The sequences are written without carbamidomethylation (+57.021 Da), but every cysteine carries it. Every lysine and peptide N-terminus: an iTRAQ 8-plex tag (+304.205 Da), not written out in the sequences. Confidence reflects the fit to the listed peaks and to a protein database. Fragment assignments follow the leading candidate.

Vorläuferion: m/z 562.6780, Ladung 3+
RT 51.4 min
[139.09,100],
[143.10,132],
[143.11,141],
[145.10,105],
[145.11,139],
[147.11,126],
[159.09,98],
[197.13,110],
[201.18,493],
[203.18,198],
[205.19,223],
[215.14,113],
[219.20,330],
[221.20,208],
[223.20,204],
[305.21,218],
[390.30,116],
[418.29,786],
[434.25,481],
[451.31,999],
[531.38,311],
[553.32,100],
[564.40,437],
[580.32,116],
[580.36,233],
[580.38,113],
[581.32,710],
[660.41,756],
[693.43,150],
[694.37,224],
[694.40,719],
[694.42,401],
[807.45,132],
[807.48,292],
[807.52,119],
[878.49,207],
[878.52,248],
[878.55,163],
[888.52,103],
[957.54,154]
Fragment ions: 451.31 [y1+ +K] | 564.40 [y2+ +L] | 418.29 [b1+ +L] | 531.38 [b2+ +L] | 660.41 [b3+ +E] | 888.52 [b5+ +LD] | 694.42 [y3-NH3+] | 957.54 [b6-H2O+] | 390.30 [a1+]
Best candidate: LLELDSFLK
Probability: 0.99
Modifications: only the fixed ones
Formula: C65[13C]14H132N16[15N]2O21
Monoisotopic mass: 1685.0225 Da
Precursor error: -6.1 ppm
Share of listed intensity explained: 37%
Bonds covered: 6 of 8
Protein match: Proteasome activator complex subunit 3 (PSME3, A0ABI7X7V5)
Protein positions: 49-57
Taxon: Felis catus
Residues the ladder does not order: L4-D5, S6-F7

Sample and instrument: Derived from Felis catus. Digestion was done with trypsin. Run on TripleTOF 5600.